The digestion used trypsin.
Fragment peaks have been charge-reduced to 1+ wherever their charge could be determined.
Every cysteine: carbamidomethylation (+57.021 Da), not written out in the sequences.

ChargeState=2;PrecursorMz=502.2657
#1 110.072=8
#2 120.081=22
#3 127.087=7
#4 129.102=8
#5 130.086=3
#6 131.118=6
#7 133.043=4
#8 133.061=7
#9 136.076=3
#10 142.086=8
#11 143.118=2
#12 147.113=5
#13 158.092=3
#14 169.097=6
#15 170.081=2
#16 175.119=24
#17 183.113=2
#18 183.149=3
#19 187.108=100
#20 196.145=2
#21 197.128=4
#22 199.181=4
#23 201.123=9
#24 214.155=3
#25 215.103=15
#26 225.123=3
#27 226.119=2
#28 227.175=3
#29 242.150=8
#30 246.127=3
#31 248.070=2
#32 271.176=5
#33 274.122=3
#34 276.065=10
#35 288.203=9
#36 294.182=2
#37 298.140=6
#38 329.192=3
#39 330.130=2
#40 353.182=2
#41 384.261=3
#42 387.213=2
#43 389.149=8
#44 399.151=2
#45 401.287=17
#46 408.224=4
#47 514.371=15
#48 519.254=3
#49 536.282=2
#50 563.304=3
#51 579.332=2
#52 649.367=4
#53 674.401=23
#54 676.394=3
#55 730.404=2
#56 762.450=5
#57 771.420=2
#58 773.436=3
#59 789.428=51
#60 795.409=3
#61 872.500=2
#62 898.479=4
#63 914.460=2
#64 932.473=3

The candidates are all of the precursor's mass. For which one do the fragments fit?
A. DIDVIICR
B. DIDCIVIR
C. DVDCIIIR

C, namely DVDCIIIR. The number of matched b and y ions is 1 for A, 2 for B and 8 for C.

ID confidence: firm
What each peak is:
y1: 175.119
y2: 288.203
y3: 401.287
y4: 514.371
y5: 674.401
y6: 789.428
b2: 215.103
b3: 330.130
y1-NH3: 158.092
y2-NH3: 271.176
y3-NH3: 384.261
y5-NH3^2+: 329.192
y6-H2O: 771.420
a2: 187.108
int II-CO: 199.181
int II: 227.175
int CI-CO: 246.127
int DC-CO: 248.070
int CI: 274.122
int DC: 276.065
int DCI: 389.149
imm C(cam): 133.043